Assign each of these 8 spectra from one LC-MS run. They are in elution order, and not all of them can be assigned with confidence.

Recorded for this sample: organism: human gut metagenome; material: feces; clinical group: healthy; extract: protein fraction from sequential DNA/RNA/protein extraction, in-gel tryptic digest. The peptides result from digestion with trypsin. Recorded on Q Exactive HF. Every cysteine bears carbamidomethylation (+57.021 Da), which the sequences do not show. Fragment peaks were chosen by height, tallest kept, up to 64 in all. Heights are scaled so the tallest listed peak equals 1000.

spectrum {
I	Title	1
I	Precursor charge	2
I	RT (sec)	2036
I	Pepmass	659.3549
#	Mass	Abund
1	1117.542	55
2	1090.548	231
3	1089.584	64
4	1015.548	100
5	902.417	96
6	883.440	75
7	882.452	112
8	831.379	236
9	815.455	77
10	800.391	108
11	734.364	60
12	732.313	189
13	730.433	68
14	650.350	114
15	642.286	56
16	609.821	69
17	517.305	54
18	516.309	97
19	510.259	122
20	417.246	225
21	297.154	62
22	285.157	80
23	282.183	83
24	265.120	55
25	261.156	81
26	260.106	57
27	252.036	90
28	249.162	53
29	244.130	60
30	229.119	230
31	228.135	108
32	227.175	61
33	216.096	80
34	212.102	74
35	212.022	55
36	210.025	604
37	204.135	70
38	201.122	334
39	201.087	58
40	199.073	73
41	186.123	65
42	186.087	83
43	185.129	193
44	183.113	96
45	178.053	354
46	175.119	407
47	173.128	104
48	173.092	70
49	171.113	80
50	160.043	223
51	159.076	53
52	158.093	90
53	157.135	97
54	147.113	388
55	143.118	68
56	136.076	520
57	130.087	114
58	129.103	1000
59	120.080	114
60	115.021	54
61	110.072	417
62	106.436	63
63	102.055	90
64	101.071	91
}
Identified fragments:
147.113: y1 +K
261.156: y2 +N
417.246: y4 +GV
516.309: y5 +V
1089.584: y11
229.119: b2 +ID
129.103: y1-18
130.087: y1-17
244.130: y2-17
201.122: a2
650.350: p-18^2+
101.071: imm Q
Possible peptides: {"IDSGSQTIVGVNK": "85%"}
PTMs: none; Chemical formula: C55H96N16O21; Mass error: +1.3 ppm; Bonds covered: 5 of 12; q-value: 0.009; Order taken from the database: I1-D2, S3-I8, G10-V11

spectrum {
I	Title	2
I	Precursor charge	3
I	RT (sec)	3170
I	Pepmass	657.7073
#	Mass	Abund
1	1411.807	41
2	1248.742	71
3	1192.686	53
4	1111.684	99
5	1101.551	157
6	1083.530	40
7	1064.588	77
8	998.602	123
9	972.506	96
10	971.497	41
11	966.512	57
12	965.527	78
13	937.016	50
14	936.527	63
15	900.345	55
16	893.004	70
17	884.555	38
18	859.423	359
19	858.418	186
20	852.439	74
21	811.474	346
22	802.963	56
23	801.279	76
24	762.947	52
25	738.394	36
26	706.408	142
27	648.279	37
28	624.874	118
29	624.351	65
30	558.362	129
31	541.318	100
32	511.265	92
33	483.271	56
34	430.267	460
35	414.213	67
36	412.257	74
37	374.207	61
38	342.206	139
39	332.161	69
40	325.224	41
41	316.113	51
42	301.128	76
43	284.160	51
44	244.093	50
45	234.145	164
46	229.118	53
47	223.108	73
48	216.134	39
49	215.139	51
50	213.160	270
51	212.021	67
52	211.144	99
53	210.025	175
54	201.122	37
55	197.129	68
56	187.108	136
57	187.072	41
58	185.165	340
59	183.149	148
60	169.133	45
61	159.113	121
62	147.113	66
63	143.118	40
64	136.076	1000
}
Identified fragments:
147.113: y1 +K
234.145: y2 +S
430.267: y4 +PV
558.362: y5 +K
884.555: y8 +NIV
998.602: y9 +N
1111.684: y10 +I
1248.742: y11 +H
624.874: y11^2+
1411.807: y12 +Y
706.408: y12^2+
762.947: y13^2+ +I
811.474: y14^2+ +P
541.318: y14^3+
893.004: y15^2+ +Y
936.527: y16^2+ +S
187.108: b2 +VS
216.134: y2-18
412.257: y4-18
802.963: y14-17^2+
332.161: b3-18
159.113: a2
169.133: int PV-28
183.149: int PI-28
185.165: int IV-28
197.129: int PV
211.144: int PI
213.160: int IV
284.160: int PVS
301.128: int YH
325.224: int VKP
374.207: int YPI
414.213: int IYH
511.265: int PIYH
624.351: int PIYHI
738.394: int PIYHIN
136.076: imm Y
Possible peptides: {"VSYPIYHINNIVKPVSK": "99%"}
PTMs: none; Chemical formula: C93H147N23O24; Mass error: +0.6 ppm; Bonds covered: 13 of 16; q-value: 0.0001; Order taken from the database: N10-V12, P14-V15

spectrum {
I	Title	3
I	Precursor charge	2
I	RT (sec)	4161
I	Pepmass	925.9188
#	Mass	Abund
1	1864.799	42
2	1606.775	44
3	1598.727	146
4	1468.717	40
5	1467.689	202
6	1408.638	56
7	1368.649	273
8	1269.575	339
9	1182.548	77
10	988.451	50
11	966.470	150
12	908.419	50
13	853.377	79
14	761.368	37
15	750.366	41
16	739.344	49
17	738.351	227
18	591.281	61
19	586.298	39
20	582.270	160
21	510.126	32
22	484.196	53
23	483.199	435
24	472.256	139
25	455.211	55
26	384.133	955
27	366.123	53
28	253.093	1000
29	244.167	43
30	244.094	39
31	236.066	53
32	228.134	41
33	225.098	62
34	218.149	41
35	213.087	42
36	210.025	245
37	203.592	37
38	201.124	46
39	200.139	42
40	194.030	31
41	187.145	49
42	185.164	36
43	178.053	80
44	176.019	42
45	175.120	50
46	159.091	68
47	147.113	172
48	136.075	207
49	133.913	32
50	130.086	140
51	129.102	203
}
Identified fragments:
147.113: y1 +K
591.281: y5
738.351: y6 +F
853.377: y7 +D
966.470: y8 +L
1182.548: y10 +SE
1269.575: y11 +S
1368.649: y12 +V
1467.689: y13 +V
1598.727: y14 +M
253.093: b2 +DH
384.133: b3 +M
483.199: b4 +V
582.270: b5 +V
129.102: y1-18
130.086: y1-17
366.123: b3-18
225.098: a2
159.091: imm W
Possible peptides: {"DHMVVSSELDFGNSWK": "99%"}
PTMs: none; Chemical formula: C81H119N21O27S; Mass error: -4.0 ppm; Bonds covered: 10 of 15; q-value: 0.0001; Order taken from the database: D1-H2, S7-E8, G12-W15

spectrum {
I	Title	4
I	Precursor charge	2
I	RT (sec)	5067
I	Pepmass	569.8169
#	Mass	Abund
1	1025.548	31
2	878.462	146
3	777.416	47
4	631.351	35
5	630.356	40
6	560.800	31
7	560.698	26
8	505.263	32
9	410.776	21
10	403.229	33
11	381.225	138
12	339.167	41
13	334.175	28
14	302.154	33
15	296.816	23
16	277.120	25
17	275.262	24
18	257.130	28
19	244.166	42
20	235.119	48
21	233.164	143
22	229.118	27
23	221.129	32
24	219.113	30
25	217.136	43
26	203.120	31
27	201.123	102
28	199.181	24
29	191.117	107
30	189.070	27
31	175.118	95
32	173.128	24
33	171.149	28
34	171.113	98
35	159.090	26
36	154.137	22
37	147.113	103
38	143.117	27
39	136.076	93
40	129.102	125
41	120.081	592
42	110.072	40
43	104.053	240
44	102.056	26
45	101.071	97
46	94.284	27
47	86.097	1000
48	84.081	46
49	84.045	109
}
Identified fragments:
175.118: y1 +R
403.229: y3 +LD
630.356: y5 +NI
777.416: y6 +F
878.462: y7 +T
1025.548: y8 +F
233.164: a2
560.800: p-18^2+
201.123: int LD-28
229.118: int LD
86.097: imm L/I
120.081: imm F
Possible peptides: {"LFTFNILDR": "80%"}

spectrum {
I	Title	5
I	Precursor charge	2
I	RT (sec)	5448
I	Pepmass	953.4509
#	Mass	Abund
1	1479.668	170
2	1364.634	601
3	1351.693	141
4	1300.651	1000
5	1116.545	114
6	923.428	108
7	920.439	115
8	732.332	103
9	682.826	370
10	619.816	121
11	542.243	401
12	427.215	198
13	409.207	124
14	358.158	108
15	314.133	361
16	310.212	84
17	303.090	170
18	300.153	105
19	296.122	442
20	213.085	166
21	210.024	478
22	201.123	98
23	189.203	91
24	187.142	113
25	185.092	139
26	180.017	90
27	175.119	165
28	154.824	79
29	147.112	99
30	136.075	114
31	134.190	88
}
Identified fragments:
175.119: y1 +R
920.439: y8
1364.634: y12
682.826: y12^2+
1479.668: y13 +D
213.085: b2 +DP
314.133: b3 +T
427.215: b4 +L
542.243: b5 +D
1300.651: y12-64
296.122: b3-18
409.207: b4-18
185.092: a2
201.123: int SL
Possible peptides: {"DPTLDPSLM(ox)EMTEAALR": "85%", "DPTLDPSLMEM(ox)TEAALR": "5%"}
Too few site-determining ions to place the modification firmly.
PTMs: oxidation on M9; Chemical formula: C79H132N20O30S2; Mass error: +0.7 ppm; Bonds covered: 6 of 16; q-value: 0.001; Order taken from the database: D1-P2, P6-M9, E10-L16

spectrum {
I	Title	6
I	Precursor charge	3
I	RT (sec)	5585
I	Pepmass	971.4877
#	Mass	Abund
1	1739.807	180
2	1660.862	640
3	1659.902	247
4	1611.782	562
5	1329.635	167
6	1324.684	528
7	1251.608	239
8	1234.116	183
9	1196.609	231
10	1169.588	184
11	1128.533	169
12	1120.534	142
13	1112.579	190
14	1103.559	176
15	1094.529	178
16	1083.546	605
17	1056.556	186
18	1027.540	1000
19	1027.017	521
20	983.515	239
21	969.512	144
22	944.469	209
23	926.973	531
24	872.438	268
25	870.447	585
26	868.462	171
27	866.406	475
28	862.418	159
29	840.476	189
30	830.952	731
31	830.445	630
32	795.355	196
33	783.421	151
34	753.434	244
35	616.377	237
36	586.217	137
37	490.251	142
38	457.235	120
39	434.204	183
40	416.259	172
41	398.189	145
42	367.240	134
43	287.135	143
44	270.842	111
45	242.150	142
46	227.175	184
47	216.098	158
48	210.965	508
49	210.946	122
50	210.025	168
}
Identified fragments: none made
Possible peptides: none found

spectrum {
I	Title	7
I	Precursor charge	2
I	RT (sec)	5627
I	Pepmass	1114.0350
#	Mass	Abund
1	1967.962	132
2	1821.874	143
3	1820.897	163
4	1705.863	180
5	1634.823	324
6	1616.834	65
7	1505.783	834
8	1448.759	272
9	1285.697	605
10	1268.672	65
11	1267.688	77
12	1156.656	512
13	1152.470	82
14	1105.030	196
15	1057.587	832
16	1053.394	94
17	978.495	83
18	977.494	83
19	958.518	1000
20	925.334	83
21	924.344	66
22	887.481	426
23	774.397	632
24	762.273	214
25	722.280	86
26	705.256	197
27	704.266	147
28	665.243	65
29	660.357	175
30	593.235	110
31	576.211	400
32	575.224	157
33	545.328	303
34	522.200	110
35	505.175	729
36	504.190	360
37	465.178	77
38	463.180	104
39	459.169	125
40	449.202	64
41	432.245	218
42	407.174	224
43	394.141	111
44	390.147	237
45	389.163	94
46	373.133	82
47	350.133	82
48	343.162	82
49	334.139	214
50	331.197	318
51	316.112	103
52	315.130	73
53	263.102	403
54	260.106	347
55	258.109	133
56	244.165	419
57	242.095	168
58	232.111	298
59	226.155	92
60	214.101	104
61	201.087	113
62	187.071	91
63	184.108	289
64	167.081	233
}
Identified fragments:
244.165: y2 +PK
331.197: y3 +S
432.245: y4 +T
545.328: y5 +L
660.357: y6 +D
774.397: y7 +N
887.481: y8 +I
958.518: y9 +A
1057.587: y10 +V
1156.656: y11 +V
1285.697: y12 +E
1448.759: y13 +Y
1505.783: y14 +G
1634.823: y15 +E
1705.863: y16 +A
1820.897: y17 +D
1967.962: y18 +F
260.106: b2 +QM
407.174: b3 +F
522.200: b4 +D
593.235: b5 +A
722.280: b6 +E
226.155: y2-18
1267.688: y12-18
1268.672: y12-17
242.095: b2-18
389.163: b3-18
390.147: b3-17
504.190: b4-18
505.175: b4-17
575.224: b5-18
576.211: b5-17
704.266: b6-18
705.256: b6-17
762.273: b7-17
925.334: b8-17
1053.394: b9-18
1152.470: b10-18
232.111: a2
1105.030: p-18^2+
187.071: int DA
201.087: int AE
258.109: int AEG
263.102: int FD
316.112: int DAE
334.139: int FDA
343.162: int IND
350.133: int EGY
373.133: int DAEG
394.141: int MFD
449.202: int GYEV
463.180: int FDAE
465.178: int MFDA
Possible peptides: {"QMFDAEGYEVVAINDLTSPK": "99%"}
PTMs: none; Chemical formula: C98H151N23O34S; Mass error: +1.8 ppm; Bonds covered: 17 of 19; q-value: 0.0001; Order taken from the database: Q1-M2, P19-K20

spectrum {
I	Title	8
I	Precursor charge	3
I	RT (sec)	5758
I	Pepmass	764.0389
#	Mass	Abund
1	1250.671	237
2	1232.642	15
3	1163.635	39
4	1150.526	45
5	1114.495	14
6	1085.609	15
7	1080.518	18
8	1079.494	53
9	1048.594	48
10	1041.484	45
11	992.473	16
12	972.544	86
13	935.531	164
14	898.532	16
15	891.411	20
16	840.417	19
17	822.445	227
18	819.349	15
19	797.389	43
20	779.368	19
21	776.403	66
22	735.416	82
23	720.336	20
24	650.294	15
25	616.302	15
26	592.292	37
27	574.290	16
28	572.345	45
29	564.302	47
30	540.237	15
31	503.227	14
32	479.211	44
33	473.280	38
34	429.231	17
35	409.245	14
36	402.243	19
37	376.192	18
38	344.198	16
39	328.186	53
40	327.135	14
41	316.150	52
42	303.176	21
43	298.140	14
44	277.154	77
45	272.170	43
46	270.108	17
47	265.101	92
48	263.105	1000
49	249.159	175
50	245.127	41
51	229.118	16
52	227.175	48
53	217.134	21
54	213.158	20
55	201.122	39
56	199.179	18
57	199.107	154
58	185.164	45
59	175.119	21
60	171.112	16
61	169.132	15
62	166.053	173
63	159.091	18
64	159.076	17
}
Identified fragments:
409.245: y3 +YVK
776.403: y6 +GFY
891.411: y7 +D
992.473: y8 +T
1079.494: y9 +S
1150.526: y10 +A
171.112: b2 +IG
797.389: b8
1041.484: b10 +PF
1080.518: y20-17^2+
616.302: b7-18
779.368: b8-18
Possible peptides: {"IGFGSTAYPFVASTDGFYYVK": "90%"}
PTMs: none; Chemical formula: C111H152N22O31; Mass error: -2.0 ppm; Bonds covered: 9 of 20; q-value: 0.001; Order taken from the database: I1-G2, F3-Y8, P9-F10, G16-Y18, Y19-K21